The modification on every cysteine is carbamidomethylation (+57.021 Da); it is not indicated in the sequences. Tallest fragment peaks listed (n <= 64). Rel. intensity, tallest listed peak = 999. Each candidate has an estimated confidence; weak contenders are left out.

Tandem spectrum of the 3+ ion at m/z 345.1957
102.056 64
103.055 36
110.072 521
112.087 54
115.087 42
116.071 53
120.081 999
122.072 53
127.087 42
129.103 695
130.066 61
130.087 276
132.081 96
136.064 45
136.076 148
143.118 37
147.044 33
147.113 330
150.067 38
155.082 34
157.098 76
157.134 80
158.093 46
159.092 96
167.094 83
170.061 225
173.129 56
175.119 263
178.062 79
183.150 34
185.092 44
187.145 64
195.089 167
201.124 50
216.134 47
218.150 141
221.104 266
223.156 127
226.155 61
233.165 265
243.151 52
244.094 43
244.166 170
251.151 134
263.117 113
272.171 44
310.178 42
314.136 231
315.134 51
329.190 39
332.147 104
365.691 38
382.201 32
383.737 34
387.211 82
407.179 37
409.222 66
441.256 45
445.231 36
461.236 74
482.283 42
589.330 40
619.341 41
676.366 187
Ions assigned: 147.11 [y1+ +K], 218.15 [y2+ +A], 461.24 [y4+ +NE], 589.33 [y5+ +K], 676.37 [y6+ +S], 387.21 [y7++ +P], 129.10 [y1-H2O+], 130.09 [y1-NH3+], 201.12 [y2-NH3+], 243.15 [b2-H2O+], 233.17 [a2+], 102.06 [Imm-E], 120.08 [Imm-F]
Candidate sequences:
1) FLPSKNEAK (prob. 99%)
Calculated mass: 1032.5604 Da
Precursor mass error: +4.7 ppm
Source protein: Ribosome biogenesis protein erb1 (erb1, Q7SEM3)
Location: 261-269
Protein's organism: Neurospora crassa
Observed mass: 1032.565 Da

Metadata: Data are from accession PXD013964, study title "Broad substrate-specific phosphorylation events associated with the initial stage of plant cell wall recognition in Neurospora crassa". Derived from Neurospora crassa. Mycelia lysed, reduced, alkylated, trypsin digested, C18 desalted; 200 µg peptides enriched for phosphopeptides by Fe3+-NTA IMAC; label-free LC-MS/MS on Q Exactive (HF) for global and phospho-proteome. Experimental condition: strain: FGSC 2489; genotype: wild type; medium: Vogel's salts, pre-grown on 2% sucrose; treatment: D-xylose; dose: 2 mM; time: 2 minute. The protein sample was treated with trypsin for digestion.